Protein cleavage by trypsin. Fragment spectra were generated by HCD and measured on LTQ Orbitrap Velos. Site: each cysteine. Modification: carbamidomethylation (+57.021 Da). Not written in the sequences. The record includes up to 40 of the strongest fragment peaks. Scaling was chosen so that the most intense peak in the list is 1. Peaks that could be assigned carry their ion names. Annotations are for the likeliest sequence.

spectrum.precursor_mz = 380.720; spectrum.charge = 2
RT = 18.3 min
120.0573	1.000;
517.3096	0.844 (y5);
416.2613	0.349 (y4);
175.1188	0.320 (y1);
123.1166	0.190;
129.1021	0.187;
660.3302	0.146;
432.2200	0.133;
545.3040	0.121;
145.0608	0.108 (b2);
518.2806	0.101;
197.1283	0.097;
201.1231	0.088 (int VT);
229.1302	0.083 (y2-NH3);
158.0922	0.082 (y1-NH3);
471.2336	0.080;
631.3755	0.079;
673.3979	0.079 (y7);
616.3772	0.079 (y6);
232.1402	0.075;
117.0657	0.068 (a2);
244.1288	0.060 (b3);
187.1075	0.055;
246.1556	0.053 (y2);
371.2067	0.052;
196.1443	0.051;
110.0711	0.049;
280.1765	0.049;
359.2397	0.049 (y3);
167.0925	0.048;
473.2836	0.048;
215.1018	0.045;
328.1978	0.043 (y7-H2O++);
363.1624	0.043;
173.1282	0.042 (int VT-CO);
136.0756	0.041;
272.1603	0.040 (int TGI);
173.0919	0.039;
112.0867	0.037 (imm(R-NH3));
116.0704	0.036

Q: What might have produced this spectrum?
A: SGVTGIAR
Certainty: 99%
Alternative assignments: -

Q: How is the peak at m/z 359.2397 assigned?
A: You are looking at y3 at m/z 359.2397, which corresponds to the last 3 residues (IAR), charge 1+.

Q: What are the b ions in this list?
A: b2 and b3.

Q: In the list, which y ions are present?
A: y1, y2, y3, y4, y5, y6 and y7.